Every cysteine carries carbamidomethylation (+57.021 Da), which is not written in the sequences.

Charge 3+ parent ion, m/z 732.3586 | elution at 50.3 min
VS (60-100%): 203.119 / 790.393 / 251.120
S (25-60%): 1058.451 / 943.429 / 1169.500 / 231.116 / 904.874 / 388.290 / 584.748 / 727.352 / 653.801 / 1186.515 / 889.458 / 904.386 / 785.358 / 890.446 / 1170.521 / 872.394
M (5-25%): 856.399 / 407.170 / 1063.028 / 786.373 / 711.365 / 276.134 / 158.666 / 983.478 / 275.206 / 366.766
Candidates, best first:
#1 MVADHQM[+15.9949]LLNHVGDDDLKK (confidence 90%)
PTMs: oxidation on M7
Precursor error: +1.3 ppm
Bond coverage: 5 of 18
Organism: Bacillus atrophaeus
Observed mass: 2194.054 Da
Order taken from the database: M1-V2, A3-H11, G13-D16
Fragment matches: a2 (203.119) | y7 (790.393) | b2 (231.116) | y3 (388.290) | b11²⁺ (653.801) | y8 (889.458) | b16²⁺ (904.386) | y2 (275.206)
Further peaks fit a co-eluting peptide: MFQDSASSETYAK, 2+, precursor 732.82. Ions: b3 (407.170) | y8 (856.399) | y9 (943.429) | y11 (1186.515)

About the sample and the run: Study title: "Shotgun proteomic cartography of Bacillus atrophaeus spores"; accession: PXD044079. Derived from Bacillus atrophaeus ATCC 9372. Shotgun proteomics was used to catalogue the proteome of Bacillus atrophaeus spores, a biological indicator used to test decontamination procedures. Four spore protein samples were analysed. Recorded for this sample: strain: ATCC 9372; material: spores; extract: SDS-PAGE single band, trypsin digest. Digestion protease: trypsin. Instrument for these spectra: Q Exactive HF.